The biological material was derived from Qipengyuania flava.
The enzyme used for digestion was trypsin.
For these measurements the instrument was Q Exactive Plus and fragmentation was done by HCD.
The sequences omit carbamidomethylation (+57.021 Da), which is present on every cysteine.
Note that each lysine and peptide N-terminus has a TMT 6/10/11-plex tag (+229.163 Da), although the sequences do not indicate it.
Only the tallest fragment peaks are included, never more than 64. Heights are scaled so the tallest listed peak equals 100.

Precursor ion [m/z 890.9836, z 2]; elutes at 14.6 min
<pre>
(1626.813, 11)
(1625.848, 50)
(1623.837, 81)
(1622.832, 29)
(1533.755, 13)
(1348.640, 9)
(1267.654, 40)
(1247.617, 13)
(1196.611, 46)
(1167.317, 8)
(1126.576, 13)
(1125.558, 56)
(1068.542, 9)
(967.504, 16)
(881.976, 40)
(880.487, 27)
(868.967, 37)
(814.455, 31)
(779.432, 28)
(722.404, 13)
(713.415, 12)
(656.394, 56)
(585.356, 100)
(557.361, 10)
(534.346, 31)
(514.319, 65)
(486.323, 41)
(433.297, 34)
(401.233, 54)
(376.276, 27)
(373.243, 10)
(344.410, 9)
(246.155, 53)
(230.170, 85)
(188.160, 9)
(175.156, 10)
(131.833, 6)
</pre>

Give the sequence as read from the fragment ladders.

The precursor at m/z 890.9836, charge 2+, has a neutral mass of 1779.953 Da.

y series from the C-terminal end, starting value H2O + H+ (19.018):
y1 376.276: +357.258 = K(+229.16)
y2 433.297: +57.021 = G
y3 534.346: +101.049 = T
y5 722.404: +188.058 = a gap that may be G + M (this step gives no order)
y6 779.432: +57.028 = G
y7 880.487: +101.055 = T
y8 967.504: +87.017 = S
y9 1068.542: +101.038 = T
y10 1125.558: +57.016 = G
y11 1196.611: +71.053 = A
y12 1267.654: +71.043 = A
Difference between MH+ and the last y ion: 513.31 = a gap that may be F + H, or Q + R, after taking off the terminal +229.16 (this step gives no order)

b series, N-terminal residue first, counted from a proton (1.007):
b2 401.233: +400.226 = a gap that may be G + N, after taking off the terminal +229.16 (this step gives no order)
b3 514.319: +113.086 = L/I
b4 585.356: +71.037 = A
b5 656.394: +71.038 = A
b6 713.415: +57.021 = G
b7 814.455: +101.040 = T
b(n) 1247.617: +433.162 = a stretch that the mass alone does not identify
MH+ - H2O - last b ion: 515.33 = a stretch that the mass alone does not identify

Sequence with mass gaps: (400.226 Da)LAAGTSTG(188.058 Da)TGK. L stands for leucine or isoleucine, which have the same mass.

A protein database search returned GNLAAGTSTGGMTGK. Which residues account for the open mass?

400.226: (+229.16)-GN, 400.227 by calculation
188.058: GM, 188.062 by calculation
Total: 1779.955 Da calculated, 1779.953 Da from the precursor.

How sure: 0.99
Annotated peaks: tag ion = 230.170, a2 = 373.243, y1 = 376.276, b2 = 401.233, y2 = 433.297, a3 = 486.323, b3 = 514.319, y3 = 534.346, a4 = 557.361, b4 = 585.356, b5 = 656.394, b6 = 713.415, y5 = 722.404, y6 = 779.432, b7 = 814.455, y7 = 880.487, parent-H2O^2 = 881.976, y8 = 967.504, y9 = 1068.542, y10 = 1125.558, y11 = 1196.611, b12 = 1247.617, y12 = 1267.654